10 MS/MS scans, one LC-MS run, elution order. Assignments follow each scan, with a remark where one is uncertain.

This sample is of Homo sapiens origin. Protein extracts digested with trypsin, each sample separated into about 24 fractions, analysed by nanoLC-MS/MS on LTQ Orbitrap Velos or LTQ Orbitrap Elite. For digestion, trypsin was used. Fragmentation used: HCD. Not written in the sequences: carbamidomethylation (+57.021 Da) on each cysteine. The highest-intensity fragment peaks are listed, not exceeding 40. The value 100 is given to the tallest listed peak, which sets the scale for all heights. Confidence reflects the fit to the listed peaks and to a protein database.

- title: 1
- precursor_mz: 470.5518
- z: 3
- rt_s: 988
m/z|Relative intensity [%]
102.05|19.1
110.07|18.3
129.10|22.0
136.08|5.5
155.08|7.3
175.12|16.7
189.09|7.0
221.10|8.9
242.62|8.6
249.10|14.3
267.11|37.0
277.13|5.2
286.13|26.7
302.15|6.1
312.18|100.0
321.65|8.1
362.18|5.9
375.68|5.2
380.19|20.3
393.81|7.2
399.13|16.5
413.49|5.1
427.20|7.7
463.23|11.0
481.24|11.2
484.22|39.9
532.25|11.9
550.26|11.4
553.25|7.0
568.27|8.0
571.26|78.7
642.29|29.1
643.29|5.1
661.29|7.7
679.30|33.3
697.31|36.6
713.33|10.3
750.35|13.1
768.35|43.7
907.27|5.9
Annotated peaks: 102.05 is a1+ | 110.07 is imm(H) | 175.12 is y1+ | 189.09 is int. TS | 242.62 is y4++ | 249.10 is b2-H2O+ | 267.11 is b2+ | 277.13 is y5-H2O++ | 286.13 is y5++ | 312.18 is y2+ | 321.65 is y6++ | 362.18 is b3-H2O+ | 375.68 is b7-H2O++ | 380.19 is b3+ | 427.20 is y3+ | 463.23 is b4-H2O+ | 481.24 is b4+ | 484.22 is y4+ | 550.26 is b5-H2O+ | 553.25 is y5-H2O+ | 568.27 is b5+ | 571.26 is y5+ | 642.29 is y6+ | 679.30 is b6-H2O+ | 697.31 is b6+ | 713.33 is y7+ | 750.35 is b7-H2O+ | 768.35 is b7+
Proposed sequence: EHLTSEAASGN[Deamidated]HR 99%

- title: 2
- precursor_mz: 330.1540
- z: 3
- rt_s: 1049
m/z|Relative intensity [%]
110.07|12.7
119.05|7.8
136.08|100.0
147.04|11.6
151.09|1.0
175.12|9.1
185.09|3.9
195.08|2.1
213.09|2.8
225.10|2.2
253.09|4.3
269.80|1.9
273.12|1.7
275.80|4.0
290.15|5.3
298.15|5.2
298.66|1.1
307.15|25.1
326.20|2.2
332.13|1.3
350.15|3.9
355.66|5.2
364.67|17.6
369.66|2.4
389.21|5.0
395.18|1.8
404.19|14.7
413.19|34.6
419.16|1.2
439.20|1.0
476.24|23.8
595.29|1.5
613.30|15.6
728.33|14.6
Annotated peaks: 110.07 is imm(H) | 136.08 is imm(Y) | 175.12 is y1+ | 185.09 is int. PD-CO | 213.09 is int. PD | 225.10 is int. HS | 253.09 is int. DH | 273.12 is y2-NH3+ | 275.80 is y7+++ | 290.15 is y2+ | 298.15 is y5-H2O++ | 307.15 is y5++ | 350.15 is int. PDH | 355.66 is y6-H2O++ | 364.67 is y6++ | 389.21 is y3+ | 404.19 is y7-H2O++ | 413.19 is y7++ | 476.24 is y4+ | 595.29 is y5-H2O+ | 613.30 is y5+ | 728.33 is y6+
Proposed sequence: YPDHSVDR 99%

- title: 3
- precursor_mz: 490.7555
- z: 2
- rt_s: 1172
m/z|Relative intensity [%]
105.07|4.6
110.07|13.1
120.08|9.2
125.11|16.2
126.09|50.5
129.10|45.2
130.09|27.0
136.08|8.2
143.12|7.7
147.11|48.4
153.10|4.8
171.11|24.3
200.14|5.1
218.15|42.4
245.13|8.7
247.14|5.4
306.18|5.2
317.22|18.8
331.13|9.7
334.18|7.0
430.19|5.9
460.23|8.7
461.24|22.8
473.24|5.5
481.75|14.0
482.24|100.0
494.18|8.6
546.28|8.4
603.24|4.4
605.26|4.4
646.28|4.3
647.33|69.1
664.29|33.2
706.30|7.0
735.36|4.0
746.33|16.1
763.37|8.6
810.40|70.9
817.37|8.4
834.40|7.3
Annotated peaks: 129.10 is y1-H2O+ | 130.09 is y1-NH3+ | 136.08 is imm(Y) | 143.12 is a1+ | 147.11 is y1+ | 171.11 is b1+ | 200.14 is y2-H2O+ | 218.15 is y2+ | 306.18 is a2+ | 317.22 is y3+ | 331.13 is int. TND | 334.18 is b2+ | 430.19 is int. TNDV | 481.75 is precursor-H2O++ | 482.24 is precursor-NH3++ | 494.18 is int. YTND | 546.28 is y5+ | 646.28 is b5-H2O+ | 647.33 is y6+ | 664.29 is b5+ | 735.36 is a6+ | 746.33 is b6-NH3+ | 763.37 is b6+ | 810.40 is y7+ | 817.37 is b7-NH3+ | 834.40 is b7+
Proposed sequence: [Acetyl]-KYTNDVAK 99%

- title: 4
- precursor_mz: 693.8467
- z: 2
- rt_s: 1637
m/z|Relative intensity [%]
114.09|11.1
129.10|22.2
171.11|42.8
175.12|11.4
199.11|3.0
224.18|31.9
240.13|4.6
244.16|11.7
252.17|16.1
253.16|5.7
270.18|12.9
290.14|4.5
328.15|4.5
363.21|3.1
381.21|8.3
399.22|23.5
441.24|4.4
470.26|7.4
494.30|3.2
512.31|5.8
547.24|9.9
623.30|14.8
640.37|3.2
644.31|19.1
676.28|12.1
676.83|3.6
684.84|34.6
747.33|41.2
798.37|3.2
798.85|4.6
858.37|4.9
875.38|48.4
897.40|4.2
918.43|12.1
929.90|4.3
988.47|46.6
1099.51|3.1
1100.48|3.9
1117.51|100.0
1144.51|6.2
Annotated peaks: 114.09 is a1+ | 175.12 is y1+ | 252.17 is b2-H2O+ | 253.16 is b2-NH3+ | 270.18 is b2+ | 290.14 is y2+ | 381.21 is b3-H2O+ | 399.22 is b3+ | 494.30 is b4-H2O+ | 512.31 is b4+ | 547.24 is y4+ | 623.30 is y10++ | 640.37 is b5+ | 676.28 is y5+ | 684.84 is precursor-H2O++ | 747.33 is y6+ | 858.37 is y7-NH3+ | 875.38 is y7+ | 988.47 is y8+ | 1099.51 is y9-H2O+ | 1100.48 is y9-NH3+ | 1117.51 is y9+
Proposed sequence: [Acetyl]-VKELQAEQEDR 99%

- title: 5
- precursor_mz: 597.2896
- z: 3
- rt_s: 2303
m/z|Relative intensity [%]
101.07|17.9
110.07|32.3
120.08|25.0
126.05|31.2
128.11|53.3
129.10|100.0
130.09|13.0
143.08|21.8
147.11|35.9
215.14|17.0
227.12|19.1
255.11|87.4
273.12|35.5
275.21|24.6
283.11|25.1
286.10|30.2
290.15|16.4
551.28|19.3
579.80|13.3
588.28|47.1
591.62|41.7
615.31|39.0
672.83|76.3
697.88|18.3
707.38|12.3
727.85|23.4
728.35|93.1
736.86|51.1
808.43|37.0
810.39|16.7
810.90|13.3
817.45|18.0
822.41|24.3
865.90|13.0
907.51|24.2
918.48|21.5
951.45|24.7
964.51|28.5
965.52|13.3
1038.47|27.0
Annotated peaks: 101.07 is imm(Q) | 110.07 is imm(H) | 120.08 is imm(F) | 129.10 is y1-H2O+ | 130.09 is y1-NH3+ | 143.08 is a1+ | 147.11 is y1+ | 275.21 is y2+ | 290.15 is a2+ | 551.28 is y9++ | 579.80 is y10++ | 591.62 is precursor-NH3+++ | 615.31 is y11++ | 672.83 is y12++ | 727.85 is y13-H2O++ | 728.35 is y13-NH3++ | 736.86 is y13++ | 810.39 is y14++ | 817.45 is y7+ | 964.51 is y8+
Proposed sequence: [Acetyl]-QFQDAGHFDAENIKK 99%

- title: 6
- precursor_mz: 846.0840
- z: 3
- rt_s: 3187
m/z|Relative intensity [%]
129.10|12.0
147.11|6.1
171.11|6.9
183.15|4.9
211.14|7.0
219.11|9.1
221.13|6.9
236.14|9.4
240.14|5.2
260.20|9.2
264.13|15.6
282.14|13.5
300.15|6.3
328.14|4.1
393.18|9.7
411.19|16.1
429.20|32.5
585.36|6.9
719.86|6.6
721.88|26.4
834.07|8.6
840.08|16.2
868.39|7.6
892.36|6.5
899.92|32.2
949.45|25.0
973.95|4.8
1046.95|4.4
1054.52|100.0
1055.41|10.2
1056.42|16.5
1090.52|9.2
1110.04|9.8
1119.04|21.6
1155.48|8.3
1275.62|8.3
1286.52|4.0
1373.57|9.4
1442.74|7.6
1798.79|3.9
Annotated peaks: 129.10 is y1-H2O+ | 147.11 is y1+ | 183.15 is int. PI-CO | 211.14 is int. PI | 260.20 is y2+ | 282.14 is b2-H2O+ | 300.15 is b2+ | 411.19 is b3-H2O+ | 429.20 is b3+ | 719.86 is y13++ | 840.08 is precursor-H2O+++ | 899.92 is y17++ | 949.45 is y18++ | 1046.95 is b19++ | 1054.52 is y20++ | 1090.52 is y10+ | 1110.04 is y21-H2O++ | 1119.04 is y21++ | 1275.62 is y12+
Proposed sequence: [Acetyl]-EKEPIVGSTDYGKDEDSAEALLK 90%

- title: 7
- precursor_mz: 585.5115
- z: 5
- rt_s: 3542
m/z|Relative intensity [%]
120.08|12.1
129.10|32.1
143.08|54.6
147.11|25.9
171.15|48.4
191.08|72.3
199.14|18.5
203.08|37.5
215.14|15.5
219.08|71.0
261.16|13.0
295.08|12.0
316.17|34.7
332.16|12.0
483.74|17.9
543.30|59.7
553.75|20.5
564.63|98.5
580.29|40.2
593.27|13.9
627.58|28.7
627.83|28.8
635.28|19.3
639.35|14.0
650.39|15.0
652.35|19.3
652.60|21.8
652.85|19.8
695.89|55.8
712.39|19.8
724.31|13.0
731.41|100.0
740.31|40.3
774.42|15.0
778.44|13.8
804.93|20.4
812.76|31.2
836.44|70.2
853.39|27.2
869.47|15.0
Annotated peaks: 129.10 is y1-H2O+ | 147.11 is y1+ | 191.08 is a2+ | 219.08 is b2+ | 712.39 is y19+++ | 774.42 is y21+++ | 812.76 is y22+++ | 836.44 is y23+++ | 869.47 is y24+++
Proposed sequence: SMVVADSVSHITQHLQHQALHSISVAK 90%

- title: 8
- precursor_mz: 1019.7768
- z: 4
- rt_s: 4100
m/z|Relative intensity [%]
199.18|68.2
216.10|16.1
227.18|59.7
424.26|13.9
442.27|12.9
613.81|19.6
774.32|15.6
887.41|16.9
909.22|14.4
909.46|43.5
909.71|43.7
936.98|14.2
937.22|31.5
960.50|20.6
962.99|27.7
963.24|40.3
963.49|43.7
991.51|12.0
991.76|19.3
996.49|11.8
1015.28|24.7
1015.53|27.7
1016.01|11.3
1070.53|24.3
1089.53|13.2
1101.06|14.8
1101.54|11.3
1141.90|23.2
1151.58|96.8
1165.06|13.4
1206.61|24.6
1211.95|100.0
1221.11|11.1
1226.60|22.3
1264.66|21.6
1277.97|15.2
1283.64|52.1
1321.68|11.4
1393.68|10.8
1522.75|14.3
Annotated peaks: 199.18 is a2+ | 216.10 is int. SQ | 227.18 is b2+ | 424.26 is b4-H2O+ | 442.27 is b4+ | 613.81 is y10++ | 960.50 is y8+ | 962.99 is y33++++ | 963.24 is y33++++ iso1 | 963.49 is y33++++ iso2 | 996.49 is y16++ | 1015.28 is precursor-NH3++++ | 1015.53 is precursor-NH3++++ iso1 | 1141.90 is y29+++ | 1211.95 is y31+++ | 1221.11 is y20++ | 1226.60 is y10+ | 1283.64 is y33+++ | 1321.68 is y11-H2O+
Proposed sequence: LLSQPISQHGQLANFLQAHEHLSWLHEINSQELEK as its M+1 isotope 55%; else another sequence or form 45%

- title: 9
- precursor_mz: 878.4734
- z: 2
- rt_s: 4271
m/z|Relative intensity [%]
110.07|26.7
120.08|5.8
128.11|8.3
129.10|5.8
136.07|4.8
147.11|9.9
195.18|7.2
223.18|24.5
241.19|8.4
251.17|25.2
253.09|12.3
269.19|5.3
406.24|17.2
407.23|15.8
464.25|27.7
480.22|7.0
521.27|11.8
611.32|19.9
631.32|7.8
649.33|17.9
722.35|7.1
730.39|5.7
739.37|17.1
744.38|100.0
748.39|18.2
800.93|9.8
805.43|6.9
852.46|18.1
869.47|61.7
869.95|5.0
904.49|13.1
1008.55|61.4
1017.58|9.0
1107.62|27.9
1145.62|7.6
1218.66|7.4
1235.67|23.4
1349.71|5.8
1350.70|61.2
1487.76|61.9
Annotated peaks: 110.07 is imm(H) | 120.08 is imm(F) | 128.11 is a1+ | 129.10 is y1-H2O+ | 136.07 is imm(Y) | 147.11 is y1+ | 241.19 is a2+ | 251.17 is b2-H2O+ | 253.09 is int. HD | 269.19 is b2+ | 406.24 is b3+ | 407.23 is y3+ | 464.25 is y4+ | 480.22 is int. HDQV | 521.27 is b4+ | 611.32 is y5+ | 631.32 is b5-H2O+ | 649.33 is b5+ | 722.35 is y6-NH3+ | 730.39 is b6-H2O+ | 739.37 is y6+ | 744.38 is y13++ | 748.39 is b6+ | 800.93 is y14++ | 805.43 is b7+ | 852.46 is y7+ | 869.47 is precursor-H2O++ | 869.95 is precursor-NH3++ | 904.49 is b8+ | 1008.55 is y9+ | 1017.58 is b9+ | 1107.62 is y10+ | 1145.62 is b10+ | 1218.66 is y11-NH3+ | 1235.67 is y11+ | 1349.71 is b12+ | 1350.70 is y12+ | 1487.76 is y13+
Proposed sequence: [Acetyl]-LLHDQVGVIQFGPYK 99%

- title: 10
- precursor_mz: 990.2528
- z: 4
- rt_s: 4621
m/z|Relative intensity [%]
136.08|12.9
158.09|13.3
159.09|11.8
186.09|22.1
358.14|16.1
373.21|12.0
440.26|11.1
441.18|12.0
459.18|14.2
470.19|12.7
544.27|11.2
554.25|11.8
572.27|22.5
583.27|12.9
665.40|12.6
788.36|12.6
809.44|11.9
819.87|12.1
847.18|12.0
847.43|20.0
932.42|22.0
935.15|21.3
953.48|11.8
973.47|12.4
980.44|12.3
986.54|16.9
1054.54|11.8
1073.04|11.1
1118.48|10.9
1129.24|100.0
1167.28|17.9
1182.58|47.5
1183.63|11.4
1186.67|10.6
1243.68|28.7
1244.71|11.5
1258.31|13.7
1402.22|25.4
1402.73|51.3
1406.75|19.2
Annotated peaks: 136.08 is imm(Y) | 158.09 is a2+ | 186.09 is b2+ | 358.14 is b4+ | 440.26 is y4+ | 441.18 is b5-H2O+ | 459.18 is b5+ | 470.19 is int. PQED | 554.25 is b6-H2O+ | 572.27 is b6+ | 665.40 is y6+ | 935.15 is y25+++ | 986.54 is y9+ | 1129.24 is y30+++ | 1182.58 is y21++ | 1186.67 is y11+ | 1243.68 is y12+ | 1402.22 is y25++ | 1402.73 is y25++ iso1 | 1406.75 is y13+
Proposed sequence: NAGDTLPQEDLPLTKPEMFENPLYGSLSSFPKPAPR as its M+1 isotope 90%